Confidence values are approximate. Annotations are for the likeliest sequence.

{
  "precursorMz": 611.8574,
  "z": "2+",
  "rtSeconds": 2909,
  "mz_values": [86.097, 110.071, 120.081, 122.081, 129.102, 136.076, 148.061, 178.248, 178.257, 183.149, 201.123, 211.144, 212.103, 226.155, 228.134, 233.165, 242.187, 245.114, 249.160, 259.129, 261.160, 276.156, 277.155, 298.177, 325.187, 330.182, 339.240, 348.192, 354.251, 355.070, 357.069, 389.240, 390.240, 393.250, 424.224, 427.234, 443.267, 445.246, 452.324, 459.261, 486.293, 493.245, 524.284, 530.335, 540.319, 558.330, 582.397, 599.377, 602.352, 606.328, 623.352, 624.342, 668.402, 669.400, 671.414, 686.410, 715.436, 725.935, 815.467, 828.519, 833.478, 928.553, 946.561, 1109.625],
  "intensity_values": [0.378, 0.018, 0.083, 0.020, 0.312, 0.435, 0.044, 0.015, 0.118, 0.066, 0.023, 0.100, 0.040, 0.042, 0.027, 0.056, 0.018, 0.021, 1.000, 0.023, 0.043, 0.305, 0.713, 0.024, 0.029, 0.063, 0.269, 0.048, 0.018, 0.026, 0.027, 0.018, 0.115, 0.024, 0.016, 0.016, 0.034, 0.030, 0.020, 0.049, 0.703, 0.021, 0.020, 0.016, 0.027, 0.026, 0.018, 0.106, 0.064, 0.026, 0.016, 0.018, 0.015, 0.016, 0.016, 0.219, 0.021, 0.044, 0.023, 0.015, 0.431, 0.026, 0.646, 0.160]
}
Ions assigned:
249.160 a2
277.155 b2
486.293 y4
946.561 y8
136.076 imm. Y
833.478 y7
86.097 imm. L/I
276.156 y2
339.240 PIK internal
686.410 y6
1109.625 y9
390.240 b3
599.377 y5
211.144 LP internal
120.081 imm. F
183.149 LP-CO internal
330.182 LFS-H2O internal
233.165 LF-CO internal
348.192 LFS internal
148.061 y1
261.160 LF internal
445.246 FSLP internal
928.553 y8-H2O
606.328 b5-H2O
298.177 SLP internal
259.129 y2-NH3
201.123 SL internal
815.467 y7-H2O
452.324 LPIK internal
624.342 b5
389.240 y3
242.187 IK internal
424.224 YLF internal
668.402 y6-H2O
Rank 1: IYLFSLPIKE, 99%
Modified residues: none; Formula: C61H95N11O15; Share of listed intensity explained: 84%; Cleavages seen: 9 of 9; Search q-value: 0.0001; Residues whose order the peaks leave open: none

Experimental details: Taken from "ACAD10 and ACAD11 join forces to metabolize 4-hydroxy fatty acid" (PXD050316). Species of origin: Homo sapiens. The sample: material: cell lysate affinity pull-down; extract: anti-HA pull-down. enzyme=Glu-C. Run on Orbitrap Fusion Lumos, fragmented with HCD.